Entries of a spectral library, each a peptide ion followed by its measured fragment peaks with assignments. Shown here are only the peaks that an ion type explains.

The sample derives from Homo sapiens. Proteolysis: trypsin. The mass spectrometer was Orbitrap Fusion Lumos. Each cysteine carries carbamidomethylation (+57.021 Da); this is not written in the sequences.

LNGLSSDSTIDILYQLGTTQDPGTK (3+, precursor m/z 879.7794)
1308.641(6) (y12)
1216.602(7) (b12)
1198.594(5) (b12-H2O)
1145.579(6) (y11)
1128.553(6) (y11-NH3)
1103.521(22) (b11)
1085.502(5) (b11-H2O)
1017.520(17) (y10)
999.506(3) (y10-H2O)
970.487(3) (b10-H2O)
904.437(46) (y9)
886.426(6) (y9-H2O)
875.411(3) (b9)
857.403(4) (b9-H2O)
847.413(9) (y8)
746.367(9) (y7)
687.331(4) (b7)
645.323(5) (y6)
628.294(3) (y6-NH3)
564.288(3) (y11-H2O 2+)
517.261(8) (y5)
417.198(3) (int(DSTI))
405.212(6) (int(LYQ))
402.234(100) (y4)
398.239(4) (b4)
384.224(10) (y4-H2O)
370.245(4) (a4)
345.141(3) (int(TQD))
342.202(4) (int(IDI))
305.181(5) (y3)
292.129(18) (int(YQ))
285.156(14) (b3)
277.154(3) (int(LY))
267.145(3) (b3-H2O)
256.130(6) (int(PGT))
249.160(5) (int(LY-CO))
248.160(3) (y2)
244.092(3) (int(QD))
230.150(3) (y2-H2O)
229.118(5) (int(ID))
228.134(8) (b2)
201.123(3) (int(LS))
147.113(4) (y1)
136.076(29) (imm(Y))
101.071(3) (imm(Q))
Chance of being right: 0.99